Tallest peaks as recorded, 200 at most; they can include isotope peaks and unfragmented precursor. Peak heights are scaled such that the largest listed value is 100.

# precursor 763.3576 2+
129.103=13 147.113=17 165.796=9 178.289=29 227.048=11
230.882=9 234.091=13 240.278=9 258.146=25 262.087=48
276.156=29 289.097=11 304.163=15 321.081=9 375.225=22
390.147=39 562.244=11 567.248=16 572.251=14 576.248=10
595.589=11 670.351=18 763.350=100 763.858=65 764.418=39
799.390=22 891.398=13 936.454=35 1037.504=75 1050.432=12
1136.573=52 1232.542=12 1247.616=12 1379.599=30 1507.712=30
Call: TC(cam)QVTHEGHTVEK [very high, 99%]
Modifications: carbamidomethylation on C2
Theoretical neutral mass: 1524.6991 Da
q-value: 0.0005
Neutral mass: 1524.701 Da
Order not fixed by the main ion series: T1-C2, G8-H9
Identified fragments:
147.11,y1 +K
276.16,y2 +E
375.23,y3 +V
670.35,y6 +GHT
799.39,y7 +E
936.45,y8 +H
1037.50,y9 +T
1136.57,y10 +V
262.09,b2 +TC(cam)
390.15,b3 +Q
1050.43,b9
576.25,b10 2+ +T
1379.60,b12 +VE
129.10,y1-H2O
258.15,y2-H2O
1247.62,y11-NH3
572.25,b5-H2O
567.25,b10-H2O 2+
1232.54,b11-H2O
234.09,a2
289.10,internal C(cam)Q

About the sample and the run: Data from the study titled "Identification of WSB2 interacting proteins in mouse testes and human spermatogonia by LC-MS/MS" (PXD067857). Organisms in this study: Homo sapiens and Mus musculus. Sample details: material: spermatogonia cell line lysate; treatment: control IgG pull-down. Proteolysis was carried out with trypsin. The spectra were recorded on Orbitrap Fusion Lumos. Processing: isotope clusters collapsed and converted to charge 1; other peaks left as measured.